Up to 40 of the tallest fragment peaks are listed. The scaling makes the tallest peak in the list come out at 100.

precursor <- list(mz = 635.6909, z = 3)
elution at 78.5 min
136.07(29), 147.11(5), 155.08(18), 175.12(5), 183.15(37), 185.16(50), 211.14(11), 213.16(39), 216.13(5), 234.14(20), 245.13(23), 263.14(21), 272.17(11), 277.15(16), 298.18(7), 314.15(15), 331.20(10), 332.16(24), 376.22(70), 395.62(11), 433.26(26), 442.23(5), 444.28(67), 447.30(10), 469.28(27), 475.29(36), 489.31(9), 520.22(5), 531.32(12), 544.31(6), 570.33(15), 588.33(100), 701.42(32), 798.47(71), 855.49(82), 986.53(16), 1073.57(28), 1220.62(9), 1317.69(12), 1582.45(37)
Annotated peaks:
* 136.07 = imm. Y
* 147.11 = y1
* 155.08 = internal-GP
* 183.15 = internal-IP-CO
* 185.16 = a2
* 211.14 = internal-IP
* 213.16 = b2
* 216.13 = y2-H2O
* 234.14 = y2
* 245.13 = internal-PF
* 263.14 = internal-YV
* 277.15 = internal-LY
* 298.18 = internal-SPL
* 314.15 = internal-PFS-H2O
* 332.16 = internal-PFS
* 376.22 = b3
* 444.28 = y4
* 447.30 = a4
* 475.29 = b4
* 489.31 = internal-LYVI
* 520.22 = internal-PFSMG
* 531.32 = y5
* 570.33 = y6-H2O
* 588.33 = y6
* 701.42 = y7
* 798.47 = y8
* 855.49 = y9
* 986.53 = y10
* 1073.57 = y11
* 1317.69 = y13
Best hit: VLYVIPFSMGPIGSPLSK, secure
Elemental formula: C91H145N19O23S | Monoisotopic mass: 1904.0481 Da | Share of listed intensity explained: 86% | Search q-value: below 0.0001

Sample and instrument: Material from Schistosoma mansoni was analysed. Recorded for this sample: material: esophageal fragment; time: adult, 45 days after mouse infection. Digestion: trypsin.